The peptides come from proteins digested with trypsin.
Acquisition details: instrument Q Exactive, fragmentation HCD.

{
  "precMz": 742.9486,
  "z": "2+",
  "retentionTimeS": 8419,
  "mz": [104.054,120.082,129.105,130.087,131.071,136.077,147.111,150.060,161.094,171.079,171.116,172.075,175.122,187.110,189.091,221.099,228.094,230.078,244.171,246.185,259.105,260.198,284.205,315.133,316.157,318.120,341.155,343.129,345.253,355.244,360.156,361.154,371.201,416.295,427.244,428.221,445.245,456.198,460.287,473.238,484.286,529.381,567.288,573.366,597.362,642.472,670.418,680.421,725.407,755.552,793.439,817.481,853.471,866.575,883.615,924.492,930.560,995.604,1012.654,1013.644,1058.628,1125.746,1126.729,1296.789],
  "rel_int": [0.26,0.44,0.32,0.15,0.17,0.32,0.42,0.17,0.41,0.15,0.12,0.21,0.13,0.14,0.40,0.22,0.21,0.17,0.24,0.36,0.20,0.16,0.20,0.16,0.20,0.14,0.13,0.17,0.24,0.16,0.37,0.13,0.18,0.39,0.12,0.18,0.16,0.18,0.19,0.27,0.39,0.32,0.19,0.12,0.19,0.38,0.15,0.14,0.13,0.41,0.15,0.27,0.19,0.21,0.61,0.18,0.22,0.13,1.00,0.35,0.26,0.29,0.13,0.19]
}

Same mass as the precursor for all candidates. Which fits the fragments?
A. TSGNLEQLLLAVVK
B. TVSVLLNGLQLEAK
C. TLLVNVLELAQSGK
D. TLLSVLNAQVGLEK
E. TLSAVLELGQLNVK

A - TSGNLEQLLLAVVK. Per candidate, the matched b and y ions number 10 for A, 1 for B, 2 for C, 1 for D and 2 for E.

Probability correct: 0.99
What each peak is: y1-H2O (129.105); y1-NH3 (130.087); y1 (147.111); a2 (161.094); b2-H2O (171.079); b2 (189.091); b3-H2O (228.094); y2 (246.185); internal-SGN (259.105); b4-NH3 (343.129); y3 (345.253); b4 (360.156); y4 (416.295); a5 (445.245); b5 (473.238); internal-LEQL (484.286); y5 (529.381); y6 (642.472); y7 (755.552); y8-NH3 (866.575); y8 (883.615); y9-NH3 (995.604); y9 (1012.654); y10 (1125.746); y12 (1296.789)